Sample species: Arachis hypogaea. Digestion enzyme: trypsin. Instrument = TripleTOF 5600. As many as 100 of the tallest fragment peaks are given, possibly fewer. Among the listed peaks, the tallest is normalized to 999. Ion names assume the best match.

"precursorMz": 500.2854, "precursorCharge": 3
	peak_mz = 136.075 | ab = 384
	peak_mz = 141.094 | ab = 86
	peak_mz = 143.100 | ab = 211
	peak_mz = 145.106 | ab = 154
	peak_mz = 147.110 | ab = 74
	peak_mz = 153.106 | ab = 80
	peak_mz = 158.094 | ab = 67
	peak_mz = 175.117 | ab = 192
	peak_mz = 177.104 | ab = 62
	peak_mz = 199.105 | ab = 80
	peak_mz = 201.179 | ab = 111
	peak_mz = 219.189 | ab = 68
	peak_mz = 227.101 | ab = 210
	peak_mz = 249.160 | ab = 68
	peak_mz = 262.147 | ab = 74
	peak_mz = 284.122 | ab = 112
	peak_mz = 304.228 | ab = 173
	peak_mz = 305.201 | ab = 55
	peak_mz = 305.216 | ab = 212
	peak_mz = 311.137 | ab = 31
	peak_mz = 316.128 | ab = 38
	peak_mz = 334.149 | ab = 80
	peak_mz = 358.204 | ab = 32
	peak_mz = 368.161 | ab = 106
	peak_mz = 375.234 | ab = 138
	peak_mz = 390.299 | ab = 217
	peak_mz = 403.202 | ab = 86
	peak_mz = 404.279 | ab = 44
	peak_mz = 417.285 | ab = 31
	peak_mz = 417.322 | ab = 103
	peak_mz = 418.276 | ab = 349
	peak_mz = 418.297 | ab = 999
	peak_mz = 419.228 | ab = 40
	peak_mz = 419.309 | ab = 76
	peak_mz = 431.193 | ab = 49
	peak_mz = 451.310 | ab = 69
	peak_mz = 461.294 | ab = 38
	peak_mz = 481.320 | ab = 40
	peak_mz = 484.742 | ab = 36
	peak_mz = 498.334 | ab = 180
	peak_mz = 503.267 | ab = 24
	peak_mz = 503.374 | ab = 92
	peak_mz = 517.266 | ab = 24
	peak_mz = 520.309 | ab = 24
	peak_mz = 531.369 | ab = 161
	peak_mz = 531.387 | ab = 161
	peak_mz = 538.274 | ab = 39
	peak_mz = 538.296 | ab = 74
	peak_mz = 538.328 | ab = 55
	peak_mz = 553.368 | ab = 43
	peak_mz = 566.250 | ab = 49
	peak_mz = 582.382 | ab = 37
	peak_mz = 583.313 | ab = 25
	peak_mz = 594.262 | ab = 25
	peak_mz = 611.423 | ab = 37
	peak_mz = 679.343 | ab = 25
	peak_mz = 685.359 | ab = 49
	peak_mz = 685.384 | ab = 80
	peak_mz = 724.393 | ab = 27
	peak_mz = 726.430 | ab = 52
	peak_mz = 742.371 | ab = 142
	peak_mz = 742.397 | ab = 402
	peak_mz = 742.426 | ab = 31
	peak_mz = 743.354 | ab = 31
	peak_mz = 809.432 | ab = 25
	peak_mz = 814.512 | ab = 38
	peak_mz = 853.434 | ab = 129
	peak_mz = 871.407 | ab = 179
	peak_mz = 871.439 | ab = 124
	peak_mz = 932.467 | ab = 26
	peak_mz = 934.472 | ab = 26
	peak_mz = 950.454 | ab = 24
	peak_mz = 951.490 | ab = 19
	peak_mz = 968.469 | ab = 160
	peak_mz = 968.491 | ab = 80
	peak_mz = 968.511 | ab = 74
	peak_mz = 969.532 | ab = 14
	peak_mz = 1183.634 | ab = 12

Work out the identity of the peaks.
{"imm(Y)": 136.075, "y1-NH3": 158.094, "y1": 175.117, "int(PE-CO)": 199.105, "int(PE)": 227.101, "y2": 262.147, "int(PEG)": 284.122, "tag ion": 305.216, "int(FY)": 311.137, "y3-NH3": 358.204, "int(GFY)": 368.161, "y3": 375.234, "a1": 390.299, "b1": 418.297, "b1 13C": 419.309, "int(PEGF)": 431.193, "y8²⁺": 484.742, "a2": 503.374, "b2": 531.387, "y4": 538.296, "int(PEGFY)": 594.262, "y5": 685.359, "y6-H2O": 724.393, "y6": 742.397, "b5": 814.512, "y7-H2O": 853.434, "y7": 871.439, "y8-H2O": 950.454, "y8-NH3": 951.490, "y8": 968.491}

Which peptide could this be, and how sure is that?
[iTRAQ8plex]-LLPEGFYISR
Match confidence: 99%

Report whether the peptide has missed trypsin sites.
No missed cleavages.

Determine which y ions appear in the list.
y1, y2, y3, y4, y5, y6, y7 and y8.